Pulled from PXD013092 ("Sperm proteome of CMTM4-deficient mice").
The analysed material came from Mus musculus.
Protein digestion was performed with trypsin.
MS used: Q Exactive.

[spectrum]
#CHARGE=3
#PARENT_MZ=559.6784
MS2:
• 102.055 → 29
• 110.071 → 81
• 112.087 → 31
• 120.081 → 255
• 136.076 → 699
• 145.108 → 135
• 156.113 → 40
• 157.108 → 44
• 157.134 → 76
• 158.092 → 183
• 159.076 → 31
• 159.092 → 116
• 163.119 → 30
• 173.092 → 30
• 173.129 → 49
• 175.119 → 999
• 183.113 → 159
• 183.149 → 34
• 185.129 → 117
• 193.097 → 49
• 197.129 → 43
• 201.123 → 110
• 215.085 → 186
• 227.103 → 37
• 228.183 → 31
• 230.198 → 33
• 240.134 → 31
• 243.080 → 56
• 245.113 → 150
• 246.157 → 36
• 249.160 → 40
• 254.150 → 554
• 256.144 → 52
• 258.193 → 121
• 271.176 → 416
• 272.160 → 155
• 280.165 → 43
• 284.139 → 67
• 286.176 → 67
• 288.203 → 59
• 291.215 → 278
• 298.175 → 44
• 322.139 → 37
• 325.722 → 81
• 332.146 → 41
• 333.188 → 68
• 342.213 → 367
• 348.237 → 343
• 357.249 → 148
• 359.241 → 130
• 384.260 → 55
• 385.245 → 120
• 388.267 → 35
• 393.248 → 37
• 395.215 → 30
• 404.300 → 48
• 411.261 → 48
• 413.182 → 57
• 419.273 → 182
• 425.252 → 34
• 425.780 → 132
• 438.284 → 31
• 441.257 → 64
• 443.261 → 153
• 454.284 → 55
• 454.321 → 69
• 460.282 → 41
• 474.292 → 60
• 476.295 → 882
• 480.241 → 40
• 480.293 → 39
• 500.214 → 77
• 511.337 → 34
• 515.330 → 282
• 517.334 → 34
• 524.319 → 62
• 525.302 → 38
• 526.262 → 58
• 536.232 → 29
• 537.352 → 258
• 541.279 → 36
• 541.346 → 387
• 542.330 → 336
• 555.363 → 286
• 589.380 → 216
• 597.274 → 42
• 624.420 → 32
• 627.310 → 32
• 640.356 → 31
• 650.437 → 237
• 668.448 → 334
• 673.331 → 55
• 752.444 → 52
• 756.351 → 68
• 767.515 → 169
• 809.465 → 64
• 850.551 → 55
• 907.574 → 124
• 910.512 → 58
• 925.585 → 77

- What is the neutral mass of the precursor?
  The value is 1676.013 Da, the product of (m/z − 1.00728) and 3.

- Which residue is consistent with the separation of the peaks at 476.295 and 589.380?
  The distance between the peaks is 113.085, which fits the residue mass of leucine or isoleucine (L/I), 113.084.

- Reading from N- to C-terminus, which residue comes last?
  Lysine, i.e. K.

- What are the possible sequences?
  {"[+144.1021]-IPVTIVTGYLGAGK[+144.1021]": "almost certain, 99%"}

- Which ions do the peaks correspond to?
  y1+ = 291.215 | y2+ = 348.237 | y3+ = 419.273 | y4+ = 476.295 | y5+ = 589.380 | y6+ = 752.444 | y7+ = 809.465 | y8+ = 910.512 | b1+ = 258.193 | b4+ = 555.363 | b5+ = 668.448 | b6+ = 767.515 | b8+ = 925.585 | b4-H2O+ = 537.352 | b5-H2O+ = 650.437 | b7-H2O+ = 850.551 | b8-H2O+ = 907.574 | a1+ = 230.198 | internal-PVT-H2O = 280.165 | internal-PVT = 298.175 | internal-TGY = 322.139 | internal-PVTI = 411.261 | Y immonium = 136.076 | whole tag = 145.108

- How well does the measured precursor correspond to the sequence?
  Against the calculated m/z of 559.6778, the error is +1.0 ppm.

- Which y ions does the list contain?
  y1, y2, y3, y4, y5, y6, y7 and y8.

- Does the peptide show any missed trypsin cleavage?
  No.